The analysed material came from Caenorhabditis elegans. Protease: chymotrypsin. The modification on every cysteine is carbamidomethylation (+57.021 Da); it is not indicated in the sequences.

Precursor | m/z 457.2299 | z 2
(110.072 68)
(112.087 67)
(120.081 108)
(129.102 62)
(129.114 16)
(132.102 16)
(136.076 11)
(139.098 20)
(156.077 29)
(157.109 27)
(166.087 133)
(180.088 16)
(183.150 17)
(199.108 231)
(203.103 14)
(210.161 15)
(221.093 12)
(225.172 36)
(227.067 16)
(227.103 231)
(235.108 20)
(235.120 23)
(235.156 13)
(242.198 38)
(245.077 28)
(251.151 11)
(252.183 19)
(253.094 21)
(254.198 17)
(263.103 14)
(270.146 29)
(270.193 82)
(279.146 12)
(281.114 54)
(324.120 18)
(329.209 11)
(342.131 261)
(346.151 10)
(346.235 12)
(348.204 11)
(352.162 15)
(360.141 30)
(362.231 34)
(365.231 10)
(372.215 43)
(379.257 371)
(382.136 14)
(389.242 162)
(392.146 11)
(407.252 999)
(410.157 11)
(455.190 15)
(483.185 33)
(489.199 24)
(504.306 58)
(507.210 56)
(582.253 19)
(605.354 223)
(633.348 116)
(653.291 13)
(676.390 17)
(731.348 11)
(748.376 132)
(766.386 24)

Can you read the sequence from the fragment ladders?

For the precursor at m/z 457.2299 in charge state 2+, the neutral mass is 912.445 Da.

Stepping through the y ions from the C-terminus, beginning from water plus a proton (19.018):
y1 166.087: +147.069 = F
y2 281.114: +115.027 = D
y3 410.157: +129.043 = E
y4 507.210: +97.053 = P
From the final y ion to the full peptide (MH+): 406.24 = a gap, left open

b-ion ladder, read starting at the N-terminus, from a single proton (1.007):
b2 270.193: +269.186 = a gap consistent with L/I + R
b3 407.252: +137.059 = H
b4 504.306: +97.054 = P
b5 633.348: +129.042 = E
b6 748.376: +115.028 = D
Whole peptide (MH+, less water) minus the last b ion: 147.07 = F

That gives [269.186 Da]HPEDF; these steps do not settle the rest.

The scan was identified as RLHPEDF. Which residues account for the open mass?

The gap of 269.186 is RL, calculated 269.185.
Calculated mass 912.445 Da; observed 912.445 Da.

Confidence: 99%
Explained peaks: 166.087 y1, 281.114 y2, 410.157 y3, 507.210 y4, 270.193 b2, 407.252 b3, 504.306 b4, 633.348 b5, 748.376 b6, 263.103 y2-H2O, 392.146 y3-H2O, 489.199 y4-H2O, 252.183 b2-H2O, 389.242 b3-H2O, 731.348 b6-NH3, 129.114 a1, 242.198 a2, 379.257 a3, 605.354 a5, 199.108 PE-CO internal, 227.067 ED-H2O internal, 227.103 PE internal, 235.120 HP internal, 245.077 ED internal, 251.151 LH internal, 324.120 PED-H2O internal, 342.131 PED internal, 348.204 LHP internal, 110.072 imm(H), 112.087 imm(R-NH3), 120.081 imm(F)